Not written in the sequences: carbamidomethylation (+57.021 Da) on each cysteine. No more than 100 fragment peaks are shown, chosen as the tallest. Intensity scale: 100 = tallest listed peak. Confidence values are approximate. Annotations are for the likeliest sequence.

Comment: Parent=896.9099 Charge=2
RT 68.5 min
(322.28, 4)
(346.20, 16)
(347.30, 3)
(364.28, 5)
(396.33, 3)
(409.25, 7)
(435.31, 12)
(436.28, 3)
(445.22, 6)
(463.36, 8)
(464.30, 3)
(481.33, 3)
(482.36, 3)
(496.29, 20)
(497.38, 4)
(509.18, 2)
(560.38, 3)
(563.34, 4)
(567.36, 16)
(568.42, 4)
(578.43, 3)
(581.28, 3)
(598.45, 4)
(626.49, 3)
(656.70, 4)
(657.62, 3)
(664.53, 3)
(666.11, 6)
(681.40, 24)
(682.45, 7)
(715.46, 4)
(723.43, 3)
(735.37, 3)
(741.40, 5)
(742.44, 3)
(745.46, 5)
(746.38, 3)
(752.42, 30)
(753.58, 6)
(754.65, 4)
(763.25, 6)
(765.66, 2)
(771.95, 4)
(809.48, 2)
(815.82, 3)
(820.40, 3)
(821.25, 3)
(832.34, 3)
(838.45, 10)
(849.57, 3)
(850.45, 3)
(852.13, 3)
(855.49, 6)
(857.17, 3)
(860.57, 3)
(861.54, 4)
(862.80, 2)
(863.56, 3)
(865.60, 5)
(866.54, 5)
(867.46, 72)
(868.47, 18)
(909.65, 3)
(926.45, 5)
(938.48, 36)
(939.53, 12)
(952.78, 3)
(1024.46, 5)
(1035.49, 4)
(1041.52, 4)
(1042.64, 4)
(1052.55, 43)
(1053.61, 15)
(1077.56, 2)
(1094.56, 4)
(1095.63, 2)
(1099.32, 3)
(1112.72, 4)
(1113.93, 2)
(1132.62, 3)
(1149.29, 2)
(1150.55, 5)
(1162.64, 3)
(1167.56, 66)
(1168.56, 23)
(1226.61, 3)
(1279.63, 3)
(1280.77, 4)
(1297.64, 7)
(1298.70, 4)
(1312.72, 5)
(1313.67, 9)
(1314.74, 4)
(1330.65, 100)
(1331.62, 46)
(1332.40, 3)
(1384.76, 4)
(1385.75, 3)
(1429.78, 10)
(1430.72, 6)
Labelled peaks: y_2 = 322.28, b_3-H2O = 346.20, b_3 = 364.28, y_3 = 409.25, a_4 = 435.31, b_4-H2O = 445.22, b_4 = 463.36, b_4 M+1 = 464.30, y_4 = 496.29, y_4 M+1 = 497.38, y_5 = 567.36, y_5 M+1 = 568.42, a_5 = 598.45, b_5 = 626.49, y_6 = 681.40, y_6 M+1 = 682.45, b_6-H2O = 723.43, y_7-NH3 = 735.37, b_6 = 741.40, b_6 M+1 = 742.44, y_7 = 752.42, y_7 M+1 = 753.58, b_7-NH3 = 838.45, y_8-NH3 = 850.45, b_7 = 855.49, y_8 = 867.46, y_8 M+1 = 868.47, b_8 = 926.45, y_9 = 938.48, y_9 M+1 = 939.53, b_9-NH3 = 1024.46, y_10-NH3 = 1035.49, b_9 = 1041.52, b_9 M+1 = 1042.64, y_10 = 1052.55, y_10 M+1 = 1053.61, b_10-H2O = 1094.56, y_11-NH3 = 1150.55, y_11 = 1167.56, y_11 M+1 = 1168.56, b_11 = 1226.61, b_12-H2O = 1279.63, b_12 = 1297.64, b_12 M+1 = 1298.70, y_12-NH3 = 1313.67, y_12-NH3 M+1 = 1314.74, y_12 = 1330.65, y_12 M+1 = 1331.62, b_13 = 1384.76, b_13 M+1 = 1385.75, y_13 = 1429.78, y_13 M+1 = 1430.72
Leading candidate: YSLVYDNADANASSFR
Chance of being right: 0.99
Modifications: none
Elemental formula: C78H113N21O28
Monoisotopic mass: 1791.8064 Da
Matched intensity: 83%
Bonds covered: 12 of 15
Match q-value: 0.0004
Protein: Lipoprotein (mhp378, Q600S6)
Residues: 652-667
Organism: Mesomycoplasma hyopneumoniae
Order not fixed by the main ion series: Y1-L3, F15-R16

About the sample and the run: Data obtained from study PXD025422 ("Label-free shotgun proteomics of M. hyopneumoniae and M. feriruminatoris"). The study covers Mesomycoplasma hyopneumoniae 232 and Mycoplasma feriruminatoris. Experimental condition: strain: 232; material: cells; medium: Hayflick medium without glucose with 0.5% sodium pyruvate; time: 48 h growth. Proteins were proteolysed with trypsin. Fragment spectra were generated by CID and measured on LTQ Orbitrap Velos. The fragment scans are low resolution (about ±0.5 m/z).